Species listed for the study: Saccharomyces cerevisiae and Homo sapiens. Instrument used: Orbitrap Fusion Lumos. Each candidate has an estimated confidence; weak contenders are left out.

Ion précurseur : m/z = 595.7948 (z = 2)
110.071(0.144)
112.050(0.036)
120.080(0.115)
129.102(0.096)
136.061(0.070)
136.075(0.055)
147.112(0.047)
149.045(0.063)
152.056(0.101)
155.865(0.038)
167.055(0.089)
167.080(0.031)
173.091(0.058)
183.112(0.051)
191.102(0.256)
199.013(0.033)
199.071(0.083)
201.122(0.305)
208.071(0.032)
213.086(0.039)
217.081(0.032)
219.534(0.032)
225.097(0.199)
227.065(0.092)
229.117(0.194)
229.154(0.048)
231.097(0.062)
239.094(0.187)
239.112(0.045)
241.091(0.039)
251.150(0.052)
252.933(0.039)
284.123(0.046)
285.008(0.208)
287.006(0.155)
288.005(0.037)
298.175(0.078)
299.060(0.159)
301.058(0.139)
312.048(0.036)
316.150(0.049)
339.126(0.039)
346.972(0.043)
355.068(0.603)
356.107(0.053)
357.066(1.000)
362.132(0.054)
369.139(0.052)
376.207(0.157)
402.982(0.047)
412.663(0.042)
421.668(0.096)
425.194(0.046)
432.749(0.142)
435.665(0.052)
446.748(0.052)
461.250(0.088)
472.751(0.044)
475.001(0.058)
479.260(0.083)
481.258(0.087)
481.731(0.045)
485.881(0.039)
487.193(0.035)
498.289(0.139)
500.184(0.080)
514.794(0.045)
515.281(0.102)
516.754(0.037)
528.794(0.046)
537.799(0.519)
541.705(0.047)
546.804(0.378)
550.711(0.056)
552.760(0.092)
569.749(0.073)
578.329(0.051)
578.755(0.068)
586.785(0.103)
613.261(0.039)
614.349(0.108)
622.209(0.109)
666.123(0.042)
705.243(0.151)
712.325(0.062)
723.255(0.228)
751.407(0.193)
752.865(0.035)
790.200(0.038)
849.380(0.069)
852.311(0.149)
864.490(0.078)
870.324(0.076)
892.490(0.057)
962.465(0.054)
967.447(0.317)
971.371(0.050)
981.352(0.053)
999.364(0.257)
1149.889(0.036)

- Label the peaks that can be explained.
  613.261	y5+
712.325	y6+
849.380	y7+
425.194	y7++
962.465	y8+
481.731	y8++
229.117	b2+
479.260	b4+
578.329	b5+
892.490	b8+
446.748	b8++
316.150	y3-H3PO4+
515.281	y5-H3PO4+
614.349	y6-H3PO4+
751.407	y7-H3PO4+
376.207	y7-H3PO4++
864.490	y8-H3PO4+
432.749	y8-H3PO4++
461.250	b4-H2O+
481.258	b9-H3PO4++
201.122	a2+
546.804	p-H3PO4++
586.785	p-H2O++
110.071	imm(H)

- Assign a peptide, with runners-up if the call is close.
  EVLHVKADS[Phospho]L [firm]

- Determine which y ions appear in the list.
  y5, y6, y7 and y8.

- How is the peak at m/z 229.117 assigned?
  The m/z 229.117 peak is b2+, meaning the first 2 residues (EV), charge 1+.

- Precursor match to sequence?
  Theory gives m/z 595.7945; the error is then +0.5 ppm.